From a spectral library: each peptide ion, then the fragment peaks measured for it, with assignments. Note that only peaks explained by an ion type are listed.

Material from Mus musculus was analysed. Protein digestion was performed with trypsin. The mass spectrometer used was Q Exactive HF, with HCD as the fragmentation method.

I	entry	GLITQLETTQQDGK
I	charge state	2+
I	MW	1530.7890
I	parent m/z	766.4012
|M/Z|Height|Annotation|
|---:|---:|---:|
|129.102|81|y1-H2O+|
|130.087|23|y1-NH3+|
|143.118|90|a2+|
|147.113|32|y1+|
|171.113|59|b2+|
|204.134|55|y2+|
|284.196|65|b3+|
|319.158|43|y3+|
|325.187|27|int(ITQ-H2O)|
|343.197|34|int(ITQ)|
|367.234|35|b4-H2O+|
|385.245|43|b4+|
|429.210|21|y4-H2O+|
|430.194|32|y4-NH3+|
|447.221|63|y4+|
|557.268|17|y5-H2O+|
|558.252|29|y5-NH3+|
|575.279|24|y5+|
|676.328|47|y6+|
|777.373|77|y7+|
|888.406|32|y8-H2O+|
|906.415|97|y8+|
|1019.498|100|y9+|
|1130.535|26|y10-NH3+|
|1248.604|42|y11+|
//
Certainty: 99%

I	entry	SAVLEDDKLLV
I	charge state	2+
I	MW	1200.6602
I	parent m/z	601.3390
|M/Z|Height|Annotation|
|---:|---:|---:|
|131.082|62|a2+|
|159.077|74|b2+|
|213.159|14|y2-H2O+|
|231.170|19|y2+|
|240.134|12|b3-H2O+|
|258.145|100|b3+|
|813.434|13|y7-H2O+|
|831.443|16|y7+|
|858.421|12|b8+|
|944.525|12|y8+|
|953.492|13|b9-H2O+|
|971.505|24|b9+|
//
Certainty: 99%

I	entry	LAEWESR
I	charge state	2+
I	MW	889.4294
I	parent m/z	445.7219
|M/Z|Height|Annotation|
|---:|---:|---:|
|157.133|100|a2+|
|158.092|12|y1-NH3+|
|159.092|13|imm(W)|
|175.119|32|y1+|
|185.128|57|b2+|
|245.125|9|y2-NH3+|
|262.151|80|y2+|
|314.173|6|b3+|
|373.184|9|y3-H2O+|
|391.192|35|y3+|
|577.272|68|y4+|
|688.302|15|y5-H2O+|
|706.315|86|y5+|
|777.353|72|y6+|
//
Certainty: 99%